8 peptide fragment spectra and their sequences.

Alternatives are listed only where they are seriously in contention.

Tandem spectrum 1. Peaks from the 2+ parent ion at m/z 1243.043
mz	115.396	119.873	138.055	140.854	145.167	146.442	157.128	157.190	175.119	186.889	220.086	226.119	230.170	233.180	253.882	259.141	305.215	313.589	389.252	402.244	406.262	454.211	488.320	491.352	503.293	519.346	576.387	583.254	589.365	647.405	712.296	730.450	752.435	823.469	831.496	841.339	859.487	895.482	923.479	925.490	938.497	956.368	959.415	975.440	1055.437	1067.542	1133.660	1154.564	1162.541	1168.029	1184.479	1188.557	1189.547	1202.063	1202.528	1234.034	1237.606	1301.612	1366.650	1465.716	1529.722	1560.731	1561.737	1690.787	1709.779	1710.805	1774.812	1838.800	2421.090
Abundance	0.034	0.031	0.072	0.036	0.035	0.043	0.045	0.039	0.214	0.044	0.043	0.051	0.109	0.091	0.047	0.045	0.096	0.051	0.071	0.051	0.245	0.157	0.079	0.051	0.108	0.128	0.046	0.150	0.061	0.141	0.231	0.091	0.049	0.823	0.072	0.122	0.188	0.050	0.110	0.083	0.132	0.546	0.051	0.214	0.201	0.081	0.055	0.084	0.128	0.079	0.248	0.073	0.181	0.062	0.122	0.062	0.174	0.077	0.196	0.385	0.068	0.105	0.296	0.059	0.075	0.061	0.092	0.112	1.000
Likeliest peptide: [+304.2071]-C[+45.9877]EEEDVEM[+15.9949]SEDAYTVLTR, probability 0.90
Peaks accounted for:
y7: 823.469
b5: 956.368
y13-CH4SO: 1465.716
b7: 1184.479
b3: 712.296
y1: 175.119
b6: 1055.437
y12-CH4SO: 1366.650
y11-CH4SO: 1237.606
b1: 454.211
b2: 583.254
y8: 938.497
b4: 841.339
whole tag: 305.215
y10: 1154.564
y9: 1067.542
y4: 488.320
y11: 1301.612
y15-CH4SO: 1709.779
y3: 389.252
y13: 1529.722
prec-H2O^2: 1234.034
y5: 589.365
y6: 752.435
y2-NH3: 259.141

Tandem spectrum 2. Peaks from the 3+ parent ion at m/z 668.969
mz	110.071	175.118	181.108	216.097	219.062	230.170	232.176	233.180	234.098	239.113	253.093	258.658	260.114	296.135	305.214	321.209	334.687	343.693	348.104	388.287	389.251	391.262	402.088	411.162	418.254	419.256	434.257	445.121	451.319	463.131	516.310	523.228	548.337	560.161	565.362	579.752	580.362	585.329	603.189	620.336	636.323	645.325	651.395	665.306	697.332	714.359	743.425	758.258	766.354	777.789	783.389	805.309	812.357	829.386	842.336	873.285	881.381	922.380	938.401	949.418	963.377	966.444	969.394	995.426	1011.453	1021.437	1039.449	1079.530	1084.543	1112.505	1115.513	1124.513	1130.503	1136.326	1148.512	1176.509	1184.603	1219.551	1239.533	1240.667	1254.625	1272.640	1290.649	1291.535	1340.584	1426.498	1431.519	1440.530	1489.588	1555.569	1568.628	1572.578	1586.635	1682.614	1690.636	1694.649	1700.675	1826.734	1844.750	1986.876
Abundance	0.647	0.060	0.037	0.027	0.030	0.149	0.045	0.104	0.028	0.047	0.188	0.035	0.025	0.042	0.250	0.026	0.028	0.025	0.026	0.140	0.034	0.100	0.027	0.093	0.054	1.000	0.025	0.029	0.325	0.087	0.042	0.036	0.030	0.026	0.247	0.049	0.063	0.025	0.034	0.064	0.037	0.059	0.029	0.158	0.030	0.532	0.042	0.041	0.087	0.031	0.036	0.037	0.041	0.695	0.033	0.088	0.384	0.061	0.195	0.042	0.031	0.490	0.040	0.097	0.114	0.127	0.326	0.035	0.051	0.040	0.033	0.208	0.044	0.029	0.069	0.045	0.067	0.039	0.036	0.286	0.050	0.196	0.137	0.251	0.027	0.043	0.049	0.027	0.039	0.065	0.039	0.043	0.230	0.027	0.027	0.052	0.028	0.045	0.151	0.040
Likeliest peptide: [+304.2071]-NPC[+45.9877]TDGTHDC[+45.9877]NK[+304.2071], probability 0.90
Peaks accounted for:
b1: 419.256
y4: 829.386
Imm-H: 110.071
y3: 714.359
y5: 966.444
b5: 881.381
b7: 1039.449
y1: 451.319
b9: 1291.535
whole tag: 305.214
y2: 565.362
y11: 1586.635
y7: 1124.513
b6: 938.401
internal-HD: 253.093
b3: 665.306
b7-H2O: 1021.437
a7: 1011.453
a1: 391.262
internal-DGTH: 411.162
internal-PC[+45.9877]TD: 463.131
b4: 766.354
a8: 1148.512
b8-H2O^2: 579.752
internal-TH: 239.113
b8: 1176.509
b2: 516.310
y5-NH3: 949.418
internal-GTH: 296.135
y4-NH3: 812.357
y10: 1489.588
y11-H2O: 1568.628
y8: 1239.533
b11^2: 777.789
y3-NH3: 697.332
y2-NH3: 548.337
b10: 1440.530
internal-HDC[+45.9877]: 402.088
y9: 1340.584
internal-PC[+45.9877]T: 348.104

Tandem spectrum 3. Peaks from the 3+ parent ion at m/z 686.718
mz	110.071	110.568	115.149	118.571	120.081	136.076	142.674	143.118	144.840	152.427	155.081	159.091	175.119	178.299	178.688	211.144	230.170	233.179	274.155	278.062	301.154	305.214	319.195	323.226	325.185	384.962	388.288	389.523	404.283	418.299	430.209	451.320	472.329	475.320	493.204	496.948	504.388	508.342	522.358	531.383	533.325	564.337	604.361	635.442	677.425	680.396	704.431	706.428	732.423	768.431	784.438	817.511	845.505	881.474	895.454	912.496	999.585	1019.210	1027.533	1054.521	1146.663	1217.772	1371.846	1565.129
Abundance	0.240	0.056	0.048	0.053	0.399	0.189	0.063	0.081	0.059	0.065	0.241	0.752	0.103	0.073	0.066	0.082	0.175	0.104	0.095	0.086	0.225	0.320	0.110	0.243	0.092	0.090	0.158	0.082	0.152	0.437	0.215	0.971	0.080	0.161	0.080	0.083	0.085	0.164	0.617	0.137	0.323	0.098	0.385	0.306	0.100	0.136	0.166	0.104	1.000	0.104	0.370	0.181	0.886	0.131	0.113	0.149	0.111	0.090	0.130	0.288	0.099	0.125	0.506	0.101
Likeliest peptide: [+304.2071]-GLEQIPGFQC[+45.9877]LAK[+304.2071], probability 0.90
Peaks accounted for:
b4: 732.423
y1: 451.320
b5: 845.505
y2: 522.358
Imm-F: 120.081
b3: 604.361
y4: 784.438
whole tag: 305.214
y3: 635.442
internal-PG: 155.081
internal-PGFQ: 430.209
a5: 817.511
a4: 704.431
b2: 475.320
y5: 912.496
b7: 999.585
internal-QC[+45.9877]: 278.062
internal-IP: 211.144

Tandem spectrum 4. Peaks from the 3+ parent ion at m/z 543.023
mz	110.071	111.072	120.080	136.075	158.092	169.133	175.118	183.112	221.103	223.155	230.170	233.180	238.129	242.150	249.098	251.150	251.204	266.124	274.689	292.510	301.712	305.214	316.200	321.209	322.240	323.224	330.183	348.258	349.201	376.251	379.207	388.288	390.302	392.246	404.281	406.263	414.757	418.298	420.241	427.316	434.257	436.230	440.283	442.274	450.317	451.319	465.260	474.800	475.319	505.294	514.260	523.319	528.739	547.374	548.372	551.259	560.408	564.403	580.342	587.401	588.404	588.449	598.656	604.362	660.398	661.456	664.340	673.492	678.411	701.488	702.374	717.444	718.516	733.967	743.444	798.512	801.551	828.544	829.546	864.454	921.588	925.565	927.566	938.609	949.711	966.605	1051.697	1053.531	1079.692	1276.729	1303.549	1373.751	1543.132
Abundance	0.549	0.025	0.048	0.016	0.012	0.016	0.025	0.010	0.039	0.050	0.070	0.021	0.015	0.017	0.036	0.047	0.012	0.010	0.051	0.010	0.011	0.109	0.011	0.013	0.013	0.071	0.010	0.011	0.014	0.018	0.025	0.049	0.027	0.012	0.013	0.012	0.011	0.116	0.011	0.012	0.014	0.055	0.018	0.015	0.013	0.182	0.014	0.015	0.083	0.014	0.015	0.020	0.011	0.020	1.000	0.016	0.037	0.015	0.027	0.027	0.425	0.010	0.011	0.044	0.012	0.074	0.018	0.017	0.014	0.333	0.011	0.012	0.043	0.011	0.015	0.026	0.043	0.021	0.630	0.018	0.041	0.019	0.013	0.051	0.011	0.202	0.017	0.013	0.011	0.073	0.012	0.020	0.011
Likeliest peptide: [TMTpro]-IGLIQHLPK[TMTpro], probability 0.99
Calculated mass: 1626.0478 Da
Peaks accounted for:
y2: 548.372
b5: 829.546
Imm-H: 110.071
b3: 588.404
b4: 701.488
b6: 966.605
y1: 451.319
b1: 418.298
whole tag: 305.214
b2: 475.319
y3: 661.456
y2^2: 274.689
a6: 938.609
internal-HL-CO: 223.155
internal-HL: 251.150
a5: 801.551
a3: 560.408
a1: 390.302
y4: 798.512
Imm-H M+1: 111.072
internal-IQH: 379.207
a4: 673.492
internal-IQ: 242.150
a7: 1051.697
internal-QH-CO: 238.129
b6-H2O^2: 474.800
b7: 1079.692
internal-QH: 266.124

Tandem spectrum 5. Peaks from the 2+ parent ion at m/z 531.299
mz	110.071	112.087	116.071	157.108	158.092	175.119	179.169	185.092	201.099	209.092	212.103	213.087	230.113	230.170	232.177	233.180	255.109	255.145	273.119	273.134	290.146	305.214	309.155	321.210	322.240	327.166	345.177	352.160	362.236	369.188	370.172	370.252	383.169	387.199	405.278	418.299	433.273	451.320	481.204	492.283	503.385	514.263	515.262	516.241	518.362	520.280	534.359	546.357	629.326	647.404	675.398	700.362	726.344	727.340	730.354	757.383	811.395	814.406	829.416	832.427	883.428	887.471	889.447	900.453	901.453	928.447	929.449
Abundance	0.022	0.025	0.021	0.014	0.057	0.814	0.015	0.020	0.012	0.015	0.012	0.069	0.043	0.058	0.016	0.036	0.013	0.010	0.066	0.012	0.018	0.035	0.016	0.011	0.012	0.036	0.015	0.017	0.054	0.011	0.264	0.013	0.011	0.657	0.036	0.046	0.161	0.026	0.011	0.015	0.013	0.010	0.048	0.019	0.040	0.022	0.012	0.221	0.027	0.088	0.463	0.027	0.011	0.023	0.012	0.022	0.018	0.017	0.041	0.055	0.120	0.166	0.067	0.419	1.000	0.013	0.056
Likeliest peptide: [TMTpro]-GALEPDR, probability 0.99
Calculated mass: 1060.5838 Da
Peaks accounted for:
y1: 175.119
y3: 387.199
b4: 675.398
y3-NH3: 370.172
b3: 546.357
b6: 887.471
b2: 433.273
a4: 647.404
internal-PD: 213.087
y2-NH3: 273.119
y1-NH3: 158.092
b1: 362.236
a3: 518.362
a2: 405.278
whole tag: 305.214
y6: 700.362
y5: 629.326
Imm-R-NH3: 112.087
internal-PD-CO: 185.092
y4: 516.241
y2: 290.146
y1-H2O: 157.108
y3-H2O: 369.188

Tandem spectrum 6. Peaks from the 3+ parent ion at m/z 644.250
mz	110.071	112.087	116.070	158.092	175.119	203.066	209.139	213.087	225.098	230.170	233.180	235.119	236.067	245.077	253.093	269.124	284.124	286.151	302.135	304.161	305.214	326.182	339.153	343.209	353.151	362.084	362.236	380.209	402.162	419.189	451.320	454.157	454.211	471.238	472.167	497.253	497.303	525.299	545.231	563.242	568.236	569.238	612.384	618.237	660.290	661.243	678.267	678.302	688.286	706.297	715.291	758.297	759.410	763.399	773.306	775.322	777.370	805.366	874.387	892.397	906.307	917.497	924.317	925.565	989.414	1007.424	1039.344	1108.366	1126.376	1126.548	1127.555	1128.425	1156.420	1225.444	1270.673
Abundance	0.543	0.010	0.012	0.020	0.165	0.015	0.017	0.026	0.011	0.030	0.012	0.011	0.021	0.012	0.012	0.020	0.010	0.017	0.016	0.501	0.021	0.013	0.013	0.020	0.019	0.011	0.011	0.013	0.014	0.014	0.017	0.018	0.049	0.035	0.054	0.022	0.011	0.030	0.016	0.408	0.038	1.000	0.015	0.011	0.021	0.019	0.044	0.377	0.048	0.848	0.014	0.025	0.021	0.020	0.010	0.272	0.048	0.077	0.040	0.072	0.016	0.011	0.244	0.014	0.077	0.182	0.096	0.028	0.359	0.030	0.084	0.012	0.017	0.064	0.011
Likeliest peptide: [+304.2071]-C[+45.9877]DHVSDC[+45.9877]PDGSDER, probability 0.90
Peaks accounted for:
b2: 569.238
b3: 706.297
Imm-H: 110.071
y2: 304.161
y5: 563.242
a3: 678.302
y10: 1126.376
y7: 775.322
y8: 924.317
b6: 1007.424
y1: 175.119
y9: 1039.344
b4: 805.366
b6-H2O: 989.414
b5: 892.397
y11: 1225.444
internal-PDGSD: 472.167
b1: 454.211
b3-H2O: 688.286
a4: 777.370
y6: 678.267
b5-H2O: 874.387
y10-H2O: 1108.366
internal-PD: 213.087
y7-NH3: 758.297
whole tag: 305.214
y1-NH3: 158.092
y6-NH3: 661.243
b7: 1156.420
y2-H2O: 286.151
y8-H2O: 906.307
y5-H2O: 545.231
internal-VSD: 302.135
internal-SD: 203.066
y3: 419.189
y3-NH3: 402.162
a7: 1128.425
internal-DH: 253.093
internal-DE: 245.077
b8-H2O^2: 618.237
internal-DH-CO: 225.098
internal-DC[+45.9877]P: 362.084
Imm-R-NH3: 112.087
internal-VSD-H2O: 284.124

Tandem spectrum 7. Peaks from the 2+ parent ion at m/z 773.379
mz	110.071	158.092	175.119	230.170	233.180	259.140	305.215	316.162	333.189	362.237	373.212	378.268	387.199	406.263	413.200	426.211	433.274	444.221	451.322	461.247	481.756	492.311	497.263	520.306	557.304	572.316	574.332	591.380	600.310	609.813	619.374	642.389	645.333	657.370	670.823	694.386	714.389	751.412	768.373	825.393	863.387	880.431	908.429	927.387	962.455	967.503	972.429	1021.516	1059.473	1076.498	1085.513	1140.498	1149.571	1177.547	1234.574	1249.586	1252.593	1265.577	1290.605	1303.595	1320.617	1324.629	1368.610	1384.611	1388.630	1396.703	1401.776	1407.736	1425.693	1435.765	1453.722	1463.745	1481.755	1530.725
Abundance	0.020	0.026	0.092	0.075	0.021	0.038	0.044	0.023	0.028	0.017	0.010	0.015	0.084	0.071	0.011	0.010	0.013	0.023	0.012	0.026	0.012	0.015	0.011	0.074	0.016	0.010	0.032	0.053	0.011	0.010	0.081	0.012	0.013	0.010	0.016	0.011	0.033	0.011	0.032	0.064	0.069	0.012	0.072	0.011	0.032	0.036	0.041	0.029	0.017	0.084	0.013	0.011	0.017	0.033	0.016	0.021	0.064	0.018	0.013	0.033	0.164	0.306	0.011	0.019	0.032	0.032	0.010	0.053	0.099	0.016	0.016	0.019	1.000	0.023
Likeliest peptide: [+304.2071]-TNVC[+45.9877]GM[+15.9949]IQGTR, probability 0.90
Peaks accounted for:
y1: 175.119
y10-CH4SO: 1076.498
b3: 619.374
b2: 520.306
b6-CH4SO: 908.429
b1: 406.263
y8-CH4SO: 863.387
b9-H2O: 1252.593
b5: 825.393
a3: 591.380
whole tag: 305.215
b6: 972.429
y2-NH3: 259.140
y7-CH4SO: 714.389
y5: 574.332
y9-CH4SO: 962.455
b4: 768.373
b7-CH4SO: 1021.516
y3: 333.189
y1-NH3: 158.092
y4: 461.247
y3-NH3: 316.162
y4-NH3: 444.221
b8-CH4SO: 1149.571
y5-NH3: 557.304
a1: 378.268
a2: 492.311
b7: 1085.513
y8: 927.387
y10: 1140.498
y6-CH4SO: 657.370

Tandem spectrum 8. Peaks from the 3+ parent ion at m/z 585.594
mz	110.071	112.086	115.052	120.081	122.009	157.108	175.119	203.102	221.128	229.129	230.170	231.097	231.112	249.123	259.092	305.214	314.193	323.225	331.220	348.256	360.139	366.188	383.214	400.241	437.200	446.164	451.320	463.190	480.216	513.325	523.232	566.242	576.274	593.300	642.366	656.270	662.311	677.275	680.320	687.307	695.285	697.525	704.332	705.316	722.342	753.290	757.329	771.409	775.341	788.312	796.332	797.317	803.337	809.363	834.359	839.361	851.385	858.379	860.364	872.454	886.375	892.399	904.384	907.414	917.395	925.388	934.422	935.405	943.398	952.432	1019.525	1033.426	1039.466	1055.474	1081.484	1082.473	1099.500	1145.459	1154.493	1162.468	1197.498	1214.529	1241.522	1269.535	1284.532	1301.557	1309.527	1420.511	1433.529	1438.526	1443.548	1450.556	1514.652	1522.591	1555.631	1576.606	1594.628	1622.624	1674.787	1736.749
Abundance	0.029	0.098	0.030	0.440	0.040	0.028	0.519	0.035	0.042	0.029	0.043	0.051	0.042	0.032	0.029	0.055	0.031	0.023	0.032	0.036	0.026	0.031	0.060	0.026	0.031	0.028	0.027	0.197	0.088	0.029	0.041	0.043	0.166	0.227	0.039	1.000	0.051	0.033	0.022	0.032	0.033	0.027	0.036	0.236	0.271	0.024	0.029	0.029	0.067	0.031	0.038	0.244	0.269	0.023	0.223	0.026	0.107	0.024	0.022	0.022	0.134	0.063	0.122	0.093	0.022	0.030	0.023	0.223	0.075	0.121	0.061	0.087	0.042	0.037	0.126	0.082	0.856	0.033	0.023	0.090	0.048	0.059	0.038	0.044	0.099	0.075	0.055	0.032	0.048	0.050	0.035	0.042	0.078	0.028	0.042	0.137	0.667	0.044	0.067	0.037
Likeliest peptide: [+304.2071]-C[+45.9877]SDFTEEIC[+45.9877]RR, probability 0.90
Peaks accounted for:
b3: 656.270
y8: 1099.500
y1: 175.119
Imm-F: 120.081
y5: 722.342
b4: 803.337
y5-NH3: 705.316
y4: 593.300
y6-NH3: 834.359
y7-NH3: 935.405
y3-NH3: 463.190
y4-NH3: 576.274
b5-H2O: 886.375
y8-H2O: 1081.484
b5: 904.384
y7: 952.432
y6: 851.385
y10-NH3: 1284.532
Imm-R-NH3: 112.086
b7: 1162.468
y3: 480.216
b6: 1033.426
y8-NH3: 1082.473
y10: 1301.557
a4: 775.341
y9: 1214.529
whole tag: 305.214
internal-TE: 231.097
y9-NH3: 1197.498
internal-FT-H2O: 231.112
internal-FT-CO: 221.128
b2-H2O: 523.232
y5-H2O: 704.332
internal-TE-CO: 203.102
internal-FT: 249.123
y2: 331.220
y2-NH3: 314.193
internal-EE: 259.092
y1-H2O: 157.108
internal-TEE: 360.139
y7-H2O: 934.422

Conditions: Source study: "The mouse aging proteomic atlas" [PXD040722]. Sampled organism(s): Mus musculus. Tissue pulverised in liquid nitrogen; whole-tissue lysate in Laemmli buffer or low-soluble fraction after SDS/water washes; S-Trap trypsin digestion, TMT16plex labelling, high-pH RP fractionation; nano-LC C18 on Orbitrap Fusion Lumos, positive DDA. The peptides result from digestion with trypsin. Measured on Orbitrap Fusion Lumos.